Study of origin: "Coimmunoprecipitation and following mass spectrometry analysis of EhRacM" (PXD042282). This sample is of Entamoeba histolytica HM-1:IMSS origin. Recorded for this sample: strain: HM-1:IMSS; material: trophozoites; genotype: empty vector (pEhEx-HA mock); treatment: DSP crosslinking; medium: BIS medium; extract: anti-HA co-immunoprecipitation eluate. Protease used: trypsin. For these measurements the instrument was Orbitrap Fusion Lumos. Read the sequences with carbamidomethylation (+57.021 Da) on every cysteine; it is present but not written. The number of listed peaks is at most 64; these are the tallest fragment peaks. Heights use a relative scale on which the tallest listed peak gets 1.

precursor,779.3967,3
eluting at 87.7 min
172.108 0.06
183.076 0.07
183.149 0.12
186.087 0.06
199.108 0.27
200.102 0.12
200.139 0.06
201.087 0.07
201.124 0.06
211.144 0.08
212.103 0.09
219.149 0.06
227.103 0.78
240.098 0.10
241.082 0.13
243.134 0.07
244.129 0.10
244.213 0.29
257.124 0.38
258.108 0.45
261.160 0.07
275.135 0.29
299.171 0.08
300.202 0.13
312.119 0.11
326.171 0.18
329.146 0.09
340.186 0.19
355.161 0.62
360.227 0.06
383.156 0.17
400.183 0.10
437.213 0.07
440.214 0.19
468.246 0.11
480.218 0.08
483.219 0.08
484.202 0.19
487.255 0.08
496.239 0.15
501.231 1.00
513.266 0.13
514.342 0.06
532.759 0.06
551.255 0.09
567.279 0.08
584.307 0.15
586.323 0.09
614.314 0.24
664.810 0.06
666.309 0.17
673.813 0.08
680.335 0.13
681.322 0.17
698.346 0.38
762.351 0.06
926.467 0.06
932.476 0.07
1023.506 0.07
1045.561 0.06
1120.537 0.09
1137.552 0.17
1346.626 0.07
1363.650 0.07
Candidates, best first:
1. QAEALANPLDNPELFVLPEQQ [very strong, 99%]
Formula: C104H162N26O35
Share of listed intensity explained: 83%
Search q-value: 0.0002
Precursor neutral mass: 2335.168 Da
Stretches of unproven order: Q1-A2, P8-D10, P12-E13, L14-V16, P18-E19
Assigned peaks:
172.108 0.06 = a2
183.076 0.07 = b2-NH3
183.149 0.12 = internal-PL-CO
186.087 0.06 = internal-AN
199.108 0.27 = internal-PE-CO
200.102 0.12 = b2
200.139 0.06 = unknown
201.087 0.07 = internal-AE
201.124 0.06 = unknown
211.144 0.08 = internal-PL
212.103 0.09 = internal-NP
219.149 0.06 = unknown
227.103 0.78 = internal-PE
240.098 0.10 = unknown
241.082 0.13 = unknown
243.134 0.07 = internal-EL
244.129 0.10 = unknown
244.213 0.29 = unknown
257.124 0.38 = y2-H2O
258.108 0.45 = y2-NH3
261.160 0.07 = internal-LF
275.135 0.29 = y2
299.171 0.08 = internal-LAN
300.202 0.13 = unknown
312.119 0.11 = b3-NH3
326.171 0.18 = internal-PLD
329.146 0.09 = b3
340.186 0.19 = internal-PEL
355.161 0.62 = internal-PEQ
360.227 0.06 = internal-LFV
383.156 0.17 = b4-NH3
400.183 0.10 = b4
437.213 0.07 = unknown
440.214 0.19 = internal-NPLD
468.246 0.11 = internal-LPEQ
480.218 0.08 = unknown
483.219 0.08 = y4-H2O
484.202 0.19 = y4-NH3
487.255 0.08 = internal-PELF
496.239 0.15 = b5-NH3
501.231 1.00 = y4
513.266 0.13 = b5
514.342 0.06 = unknown
532.759 0.06 = unknown
551.255 0.09 = unknown
567.279 0.08 = b6-NH3
584.307 0.15 = b6
586.323 0.09 = internal-PELFV
614.314 0.24 = y5
664.810 0.06 = unknown
666.309 0.17 = internal-PLDNPE
673.813 0.08 = unknown
680.335 0.13 = b7-H2O
681.322 0.17 = b7-NH3
698.346 0.38 = b7
762.351 0.06 = unknown
926.467 0.06 = unknown
932.476 0.07 = unknown
1023.506 0.07 = b10
1045.561 0.06 = unknown
1120.537 0.09 = b11-NH3
1137.552 0.17 = b11
1346.626 0.07 = b13-NH3
1363.650 0.07 = b13